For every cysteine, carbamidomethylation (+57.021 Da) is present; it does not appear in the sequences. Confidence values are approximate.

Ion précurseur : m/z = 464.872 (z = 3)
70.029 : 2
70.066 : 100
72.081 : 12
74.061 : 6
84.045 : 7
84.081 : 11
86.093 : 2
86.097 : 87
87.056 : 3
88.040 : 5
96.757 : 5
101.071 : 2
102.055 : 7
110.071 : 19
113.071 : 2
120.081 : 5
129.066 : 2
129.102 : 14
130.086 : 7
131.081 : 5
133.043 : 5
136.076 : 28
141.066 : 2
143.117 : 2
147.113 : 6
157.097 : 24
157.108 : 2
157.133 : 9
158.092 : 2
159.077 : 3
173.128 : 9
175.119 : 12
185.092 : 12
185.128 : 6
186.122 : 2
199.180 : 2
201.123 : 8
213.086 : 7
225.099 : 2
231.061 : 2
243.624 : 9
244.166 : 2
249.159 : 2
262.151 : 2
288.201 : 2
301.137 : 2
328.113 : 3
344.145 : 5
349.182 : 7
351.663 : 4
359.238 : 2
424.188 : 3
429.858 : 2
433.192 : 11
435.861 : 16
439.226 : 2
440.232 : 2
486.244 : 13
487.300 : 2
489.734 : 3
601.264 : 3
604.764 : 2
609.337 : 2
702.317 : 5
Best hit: SPDDLYTDHSSR, almost certain, 99%
Modified residues: none
Formula: C57H85N17O24
Explained intensity: 72%
Cleavages seen: 10 of 11
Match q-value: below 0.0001
Stretches of unproven order: none
Identified fragments:
  175.119 y1
  262.151 y2
  349.182 y3
  486.244 y4
  243.624 y4++
  601.264 y5
  301.137 y5++
  702.317 y6
  351.663 y6++
  433.192 y7++
  489.734 y8++
  604.764 y10++
  435.861 y11+++
  185.092 b2
  157.108 y1-H2O
  158.092 y1-NH3
  424.188 y7-H2O++
  157.097 a2
  213.086 int. PD
  225.099 int. HS
  231.061 int. DD
  328.113 int. PDD
  344.145 int. DDL
  70.066 imm P
  74.061 imm T
  86.097 imm L/I
  88.040 imm D
  110.071 imm H
  136.076 imm Y

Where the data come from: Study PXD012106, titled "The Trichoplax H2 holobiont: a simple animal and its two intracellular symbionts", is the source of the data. The sample comes from Trichoplax sp. H2. Sample conditions: material: whole animals. Digestion protease: trypsin. Fragment spectra were generated by HCD and measured on Q Exactive.